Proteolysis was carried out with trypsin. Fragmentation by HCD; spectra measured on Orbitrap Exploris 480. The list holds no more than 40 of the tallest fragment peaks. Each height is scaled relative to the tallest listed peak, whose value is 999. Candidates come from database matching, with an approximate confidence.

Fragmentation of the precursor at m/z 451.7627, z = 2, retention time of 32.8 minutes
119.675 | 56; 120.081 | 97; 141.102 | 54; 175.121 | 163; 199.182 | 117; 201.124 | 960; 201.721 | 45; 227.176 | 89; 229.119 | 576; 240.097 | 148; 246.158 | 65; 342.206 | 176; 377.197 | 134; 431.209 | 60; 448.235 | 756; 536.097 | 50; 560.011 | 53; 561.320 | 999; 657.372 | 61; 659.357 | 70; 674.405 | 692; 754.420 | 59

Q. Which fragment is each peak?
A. y1 175.121, y2 246.158, y3 377.197, y4 448.235, y5 561.320, y6 674.405, b2 229.119, b3 342.206, b6 657.372, y4-NH3 431.209, a2 201.124, LL-CO internal 199.182, LL internal 227.176

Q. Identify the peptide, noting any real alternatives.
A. DLLLAMAR (confidence 99%)

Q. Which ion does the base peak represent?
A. Peak at m/z 561.320, assigned y5: the last 5 residues (LAMAR), charge 1+.

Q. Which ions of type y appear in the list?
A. y1, y2, y3, y4, y5 and y6.

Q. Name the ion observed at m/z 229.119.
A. m/z: 229.119 | Ion: b2 | Description: the first 2 residues (DL), charge 1+

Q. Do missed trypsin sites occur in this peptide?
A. No, none.